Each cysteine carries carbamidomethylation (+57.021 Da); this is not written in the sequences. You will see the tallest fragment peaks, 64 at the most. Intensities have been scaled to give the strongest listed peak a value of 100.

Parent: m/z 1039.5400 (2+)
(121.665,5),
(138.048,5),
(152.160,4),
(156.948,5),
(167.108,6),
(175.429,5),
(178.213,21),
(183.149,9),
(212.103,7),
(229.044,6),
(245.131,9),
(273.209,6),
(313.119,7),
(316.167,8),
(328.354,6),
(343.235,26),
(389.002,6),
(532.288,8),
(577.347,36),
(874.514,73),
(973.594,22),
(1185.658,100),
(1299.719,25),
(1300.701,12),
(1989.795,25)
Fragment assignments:
212.103,int NP
245.131,b2
316.167,b3
343.235,y3
532.288,int PSLPH
577.347,y5
874.514,y8
973.594,y9
1185.658,y11
1299.719,y12
Top candidate: LMAATYQNPDVPSLPHPVK
Reliability: good, 90%
Modifications: none
Molecular formula: C94H148N24O27S
Monoisotopic mass: 2077.0666 Da
Mass error: -0.6 ppm
Cleavages seen: 8 of 18
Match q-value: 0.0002
Protein: A-kinase anchor protein 1, mitochondrial (LOC113506974, A0A7E5WYR7)
Taxon: Trichoplusia ni
Measured neutral mass: 2077.065 Da
Stretches of unproven order: L1-M2, A4-Q7, P9-D10, P12-L14, P15-H16, P17-K19

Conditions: The study covers Spodoptera frugiperda and Trichoplusia ni. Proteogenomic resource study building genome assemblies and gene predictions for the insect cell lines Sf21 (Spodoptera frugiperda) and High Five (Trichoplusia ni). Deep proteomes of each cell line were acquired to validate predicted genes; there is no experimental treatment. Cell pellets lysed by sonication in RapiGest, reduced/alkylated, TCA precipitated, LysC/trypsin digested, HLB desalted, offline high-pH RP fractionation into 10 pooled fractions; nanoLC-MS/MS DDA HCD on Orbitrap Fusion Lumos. Sample conditions: strain: High Five; material: cells; extract: tryptic peptides, high pH reversed-phase prefractionated; method: MaxQuant Andromeda peak list, HCD FTMS. The enzyme used for digestion was trypsin. Note that fragments of known charge are reported as if singly charged.